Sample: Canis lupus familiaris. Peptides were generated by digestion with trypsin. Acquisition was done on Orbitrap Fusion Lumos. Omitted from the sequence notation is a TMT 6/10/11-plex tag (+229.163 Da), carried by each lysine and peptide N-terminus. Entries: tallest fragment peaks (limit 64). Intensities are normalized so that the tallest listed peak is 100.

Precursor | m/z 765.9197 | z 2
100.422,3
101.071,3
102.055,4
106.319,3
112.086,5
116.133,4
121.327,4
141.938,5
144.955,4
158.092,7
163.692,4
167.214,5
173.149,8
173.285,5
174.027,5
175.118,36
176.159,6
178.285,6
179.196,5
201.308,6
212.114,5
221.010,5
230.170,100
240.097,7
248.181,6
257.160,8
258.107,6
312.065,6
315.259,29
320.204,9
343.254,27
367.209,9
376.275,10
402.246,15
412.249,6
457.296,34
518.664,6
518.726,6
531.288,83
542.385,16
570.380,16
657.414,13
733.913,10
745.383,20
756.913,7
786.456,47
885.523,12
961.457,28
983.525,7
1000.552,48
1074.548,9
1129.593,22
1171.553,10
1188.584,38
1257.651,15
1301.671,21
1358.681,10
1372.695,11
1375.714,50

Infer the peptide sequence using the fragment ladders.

The 2+ precursor ion, m/z 765.9197, has neutral mass 1529.825 Da.

y ladder from the C-terminus, baseline water + proton = 19.018:
y1 175.118: +156.100 = R
y3 402.246: +227.128 = possibly A + R, or L/I + N, or Q + V
y4 531.288: +129.042 = E
y6 745.383: +214.095 = possibly D + V
y8 961.457: +216.074 = possibly C + L/I, or D + T, or E + S
y9 1074.548: +113.091 = L/I
y10 1188.584: +114.036 = N
The whole peptide (MH+) lies 342.25 above the last y ion, matching L/I with the terminal +229.16

Reading from the N-terminal end, the b series starts at a proton (1.007):
b1 343.254: +342.247 = L/I with the terminal +229.16
b2 457.296: +114.042 = N
b3 570.380: +113.084 = L/I
b4 657.414: +87.034 = S
b5 786.456: +129.042 = E
b6 885.523: +99.067 = V
b7 1000.552: +115.029 = D
b8 1129.593: +129.041 = E
b9 1257.651: +128.058 = Q
From the final b ion to the whole peptide (MH+ minus water): 255.17 = possibly R + V

The complement of y 175.118 lies 99.07 from b 1257.651: V

The matched peptide reads LNISEVDEQVR and has a calculated mass of 1529.825 Da. These steps cannot tell L from I.

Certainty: 0.99
Identified fragments: Q immonium 101.071, E immonium 102.055, R-NH3 immonium 112.086, y1-NH3+ 158.092, y1+ 175.118, cleaved tag 230.170, internal EQ-H2O 240.097, y2-NH3+ 257.160, internal EQ 258.107, a1+ 315.259, b1+ 343.254, y3+ 402.246, b2+ 457.296, y4+ 531.288, a3+ 542.385, b3+ 570.380, b4+ 657.414, y6+ 745.383, precursor-H2O++ 756.913, b5+ 786.456, b6+ 885.523, y8+ 961.457, b7-NH3+ 983.525, b7+ 1000.552, y9+ 1074.548, b8+ 1129.593, y10-NH3+ 1171.553, y10+ 1188.584, b9+ 1257.651